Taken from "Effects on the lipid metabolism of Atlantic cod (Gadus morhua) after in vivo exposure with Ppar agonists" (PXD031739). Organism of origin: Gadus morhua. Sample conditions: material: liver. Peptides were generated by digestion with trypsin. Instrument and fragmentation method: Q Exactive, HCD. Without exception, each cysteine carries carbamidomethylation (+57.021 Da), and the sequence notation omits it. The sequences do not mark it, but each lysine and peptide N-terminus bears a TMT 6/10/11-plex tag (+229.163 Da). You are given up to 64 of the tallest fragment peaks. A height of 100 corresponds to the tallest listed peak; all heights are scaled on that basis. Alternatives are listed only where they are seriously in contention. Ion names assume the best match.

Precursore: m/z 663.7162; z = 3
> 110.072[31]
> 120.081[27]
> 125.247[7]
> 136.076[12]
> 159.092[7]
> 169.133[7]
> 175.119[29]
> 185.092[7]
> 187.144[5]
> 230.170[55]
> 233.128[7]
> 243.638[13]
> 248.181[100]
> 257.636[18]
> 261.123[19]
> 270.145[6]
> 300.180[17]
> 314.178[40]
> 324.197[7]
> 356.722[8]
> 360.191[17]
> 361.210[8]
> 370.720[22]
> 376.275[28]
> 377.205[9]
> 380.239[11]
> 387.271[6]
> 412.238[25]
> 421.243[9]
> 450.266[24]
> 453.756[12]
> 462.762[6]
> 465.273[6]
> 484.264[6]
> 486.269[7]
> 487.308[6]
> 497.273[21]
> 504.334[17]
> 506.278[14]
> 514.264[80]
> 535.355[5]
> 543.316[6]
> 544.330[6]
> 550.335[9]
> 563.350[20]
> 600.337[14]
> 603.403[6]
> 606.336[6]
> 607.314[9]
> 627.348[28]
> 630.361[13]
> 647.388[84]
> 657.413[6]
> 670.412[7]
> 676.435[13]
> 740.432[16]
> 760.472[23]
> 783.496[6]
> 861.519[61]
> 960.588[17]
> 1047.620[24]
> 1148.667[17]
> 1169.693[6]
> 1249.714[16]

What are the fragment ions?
{"110.072": "Imm-H", "136.076": "Imm-Y", "175.119": "y(1)", "230.170": "whole tag", "233.128": "PY-CO internal", "257.636": "b(2)++", "261.123": "PY internal", "314.178": "b(3)++", "324.197": "y(5)++", "360.191": "PYV internal", "370.720": "b(4)++", "377.205": "b(1)", "387.271": "y(3)", "412.238": "b(5)-H2O++", "421.243": "b(5)++", "450.266": "b(2)-CH4SO", "462.762": "b(6)-H2O++", "486.269": "a(2)", "506.278": "b(7)-H2O++", "514.264": "b(2)", "550.335": "y(4)", "563.350": "b(3)-CH4SO", "606.336": "b(9)-H2O++", "627.348": "b(3)", "630.361": "y(5)-NH3", "647.388": "y(5)", "676.435": "b(4)-CH4SO", "740.432": "b(4)", "760.472": "y(6)", "861.519": "y(7)", "960.588": "y(8)", "1047.620": "y(9)", "1148.667": "y(10)", "1249.714": "y(11)"}

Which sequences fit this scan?
M(+15.99)HLLTTSVTLPYVLR
Probability correct: 0.99

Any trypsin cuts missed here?
It has none.